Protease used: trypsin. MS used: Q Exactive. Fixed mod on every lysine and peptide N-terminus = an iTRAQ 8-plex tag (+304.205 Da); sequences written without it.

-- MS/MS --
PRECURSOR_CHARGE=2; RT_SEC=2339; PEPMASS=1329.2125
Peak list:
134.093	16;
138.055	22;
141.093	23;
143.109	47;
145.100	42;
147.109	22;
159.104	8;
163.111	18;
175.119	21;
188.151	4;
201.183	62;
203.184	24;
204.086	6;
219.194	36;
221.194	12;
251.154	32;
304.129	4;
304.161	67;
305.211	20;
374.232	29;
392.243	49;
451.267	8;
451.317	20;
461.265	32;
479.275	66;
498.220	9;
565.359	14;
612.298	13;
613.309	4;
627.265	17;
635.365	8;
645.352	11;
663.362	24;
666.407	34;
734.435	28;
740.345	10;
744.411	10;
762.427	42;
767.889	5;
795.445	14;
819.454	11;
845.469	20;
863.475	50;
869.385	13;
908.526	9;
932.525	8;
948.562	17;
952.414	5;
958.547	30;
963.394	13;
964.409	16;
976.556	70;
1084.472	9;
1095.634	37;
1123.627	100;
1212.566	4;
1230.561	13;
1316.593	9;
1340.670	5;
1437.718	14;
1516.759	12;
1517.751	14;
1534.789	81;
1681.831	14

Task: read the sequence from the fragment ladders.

The precursor m/z of 1329.2125 at charge 2+ translates to a neutral mass of 2656.410 Da.

y series, C-terminal end first, starting from the mass of water plus a proton (19.018):
y1 451.317: +432.299 = K(+304.21)
y2 565.359: +114.042 = N
y3 666.407: +101.048 = T
y4 795.445: +129.038 = E
y5 908.526: +113.081 = L/I
y ion 1340.670: +432.144 = an unread stretch
y ion 1437.718: +97.048 = P
y ion 1534.789: +97.071 = P
From the last y ion up to MH+: 1122.63 = an unread stretch

b series read N-terminus first; origin at a proton (1.007):
b1 392.243: +391.236 = S with the terminal +304.21
b2 479.275: +87.032 = S
b4 663.362: +184.087 = a gap that could be P + S
b5 762.427: +99.065 = V
b6 863.475: +101.048 = T
b7 976.556: +113.081 = L/I
b8 1123.627: +147.071 = F

Combined: SS(184.087 Da)VTLFPP(432.144 Da)LETNK. These steps give only the mass of each gap. Any L could be I.

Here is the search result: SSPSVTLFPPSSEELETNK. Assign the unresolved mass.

184.087 = PS (calculated 184.085)
432.144 = SSEE (calculated 432.149)
Its calculated mass is 2656.406 Da, and the precursor gives 2656.410.

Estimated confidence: very high
Fragment assignments: whole tag 305.21, b1 392.24, y1 451.32, b2-H2O 461.27, b2 479.28, internal PPSSE 498.22, y2 565.36, a4 635.37, b4-H2O 645.35, b4 663.36, y3 666.41, a5 734.44, b5-H2O 744.41, b5 762.43, y11^2 767.89, y4 795.45, b6-H2O 845.47, b6 863.48, y5 908.53, a7 948.56, b7-H2O 958.55, b7 976.56, a8 1095.63, b8 1123.63, y9 1340.67, y10 1437.72, y11-H2O 1516.76, y11-NH3 1517.75, y11 1534.79, y12 1681.83